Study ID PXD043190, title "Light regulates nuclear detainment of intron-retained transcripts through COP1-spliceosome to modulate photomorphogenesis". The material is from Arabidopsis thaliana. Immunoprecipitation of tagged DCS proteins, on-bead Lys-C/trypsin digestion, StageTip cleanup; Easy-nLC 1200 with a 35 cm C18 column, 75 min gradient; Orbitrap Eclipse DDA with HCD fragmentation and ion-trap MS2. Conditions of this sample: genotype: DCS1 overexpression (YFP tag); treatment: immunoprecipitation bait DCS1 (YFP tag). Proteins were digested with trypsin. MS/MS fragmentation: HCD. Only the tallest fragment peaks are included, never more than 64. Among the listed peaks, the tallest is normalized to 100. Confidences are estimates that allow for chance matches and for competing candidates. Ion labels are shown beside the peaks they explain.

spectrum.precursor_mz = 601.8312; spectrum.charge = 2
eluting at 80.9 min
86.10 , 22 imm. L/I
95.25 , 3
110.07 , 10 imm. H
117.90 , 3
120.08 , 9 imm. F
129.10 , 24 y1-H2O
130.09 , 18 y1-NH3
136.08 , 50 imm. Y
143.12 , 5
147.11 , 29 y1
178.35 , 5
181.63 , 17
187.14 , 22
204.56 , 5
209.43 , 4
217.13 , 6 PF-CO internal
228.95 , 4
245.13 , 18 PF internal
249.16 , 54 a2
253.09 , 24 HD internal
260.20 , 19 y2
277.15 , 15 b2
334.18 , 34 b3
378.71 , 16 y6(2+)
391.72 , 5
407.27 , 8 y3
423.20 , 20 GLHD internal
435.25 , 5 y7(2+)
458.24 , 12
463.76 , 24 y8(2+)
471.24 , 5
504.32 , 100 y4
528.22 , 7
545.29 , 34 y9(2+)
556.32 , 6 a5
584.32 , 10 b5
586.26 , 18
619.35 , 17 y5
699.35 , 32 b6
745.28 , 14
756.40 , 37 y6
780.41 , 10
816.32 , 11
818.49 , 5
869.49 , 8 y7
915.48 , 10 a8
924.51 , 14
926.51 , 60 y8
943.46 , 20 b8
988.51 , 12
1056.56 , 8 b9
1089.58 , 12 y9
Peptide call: LYGLHDPFLK (very strong, 99%)
PTMs: none | Theoretical neutral mass: 1201.6495 Da | Bonds covered: 9 of 9 | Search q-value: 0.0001 | From protein: NADH dehydrogenase [ubiquinone] flavoprotein 1, mitochondrial (At5g08530, Q9FNN5) | Protein positions: 68-77 | Cleavage: one end was not made by the enzyme | Order not shown by the fragments: none